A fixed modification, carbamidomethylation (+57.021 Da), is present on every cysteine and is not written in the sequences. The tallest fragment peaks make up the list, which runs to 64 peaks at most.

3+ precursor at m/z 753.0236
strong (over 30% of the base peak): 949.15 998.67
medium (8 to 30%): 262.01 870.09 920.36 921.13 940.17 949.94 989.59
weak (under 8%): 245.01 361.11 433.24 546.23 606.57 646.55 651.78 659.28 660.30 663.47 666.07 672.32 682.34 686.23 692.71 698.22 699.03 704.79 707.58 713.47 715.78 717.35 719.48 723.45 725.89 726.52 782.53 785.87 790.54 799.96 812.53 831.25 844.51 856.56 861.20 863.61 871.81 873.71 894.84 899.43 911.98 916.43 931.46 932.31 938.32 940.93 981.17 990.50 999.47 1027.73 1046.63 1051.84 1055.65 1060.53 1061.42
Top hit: FNVGTDDIAIEESNAIINDGK + a sodium ion in place of a proton (+21.982 Da) (site open)
Confidence: 0.90
Fragment ions: 245.01 [b2-NH3]; 262.01 [b2]; 361.11 [b3]; 433.24 [y4]; 546.23 [y5]; 659.28 [y6]; 698.22 [b13-H2O++]; 799.96 [b15++]; 812.53 [y15++]; 844.51 [y8]; 870.09 [y16++]; 920.36 [y17++]; 931.46 [y9]; 932.31 [y9 M+1]; 940.17 [y18-H2O++]; 949.15 [y18++]; 989.59 [y19-H2O++]; 998.67 [y19++]; 1055.65 [y20++]; 1060.53 [y10]; 1061.42 [y10 M+1]

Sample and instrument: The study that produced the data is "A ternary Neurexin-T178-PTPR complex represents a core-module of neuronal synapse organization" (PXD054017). The study's record names Mus musculus and Rattus norvegicus. Sample conditions: material: brain membrane fraction; treatment: affinity purification with anti-NXPH3; method: Orbitrap Elite, CID top10. Proteolysis: trypsin. Fragmentation = CID. Fragment masses are of low resolution, good to about 0.5 m/z.